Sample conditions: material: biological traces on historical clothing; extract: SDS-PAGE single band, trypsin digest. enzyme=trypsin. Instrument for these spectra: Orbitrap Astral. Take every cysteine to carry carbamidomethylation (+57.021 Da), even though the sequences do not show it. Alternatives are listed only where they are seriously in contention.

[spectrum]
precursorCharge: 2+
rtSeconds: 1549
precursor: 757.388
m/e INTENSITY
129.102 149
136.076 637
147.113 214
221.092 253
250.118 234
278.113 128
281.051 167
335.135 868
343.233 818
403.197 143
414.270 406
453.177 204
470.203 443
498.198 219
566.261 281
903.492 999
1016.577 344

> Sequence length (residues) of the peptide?
14 amino acid residues.

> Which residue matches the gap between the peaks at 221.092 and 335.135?
The match is asparagine (N): gap 114.043, residue mass 114.043.

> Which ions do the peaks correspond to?
* 147.113 = y1
* 343.233 = y3
* 414.270 = y4
* 903.492 = y9
* 1016.577 = y10
* 221.092 = b2
* 335.135 = b3
* 498.198 = b4
* 129.102 = y1-18
* 470.203 = a4
* 250.118 = int(NY-28)
* 278.113 = int(NY)
* 136.076 = immonium Y

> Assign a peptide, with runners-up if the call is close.
YGNYIGGEFVAPVK
Probability correct: 99%

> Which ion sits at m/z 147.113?
m/z 147.113 = y1; the last residue (K), charge 1+.

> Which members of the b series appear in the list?
b2, b3 and b4.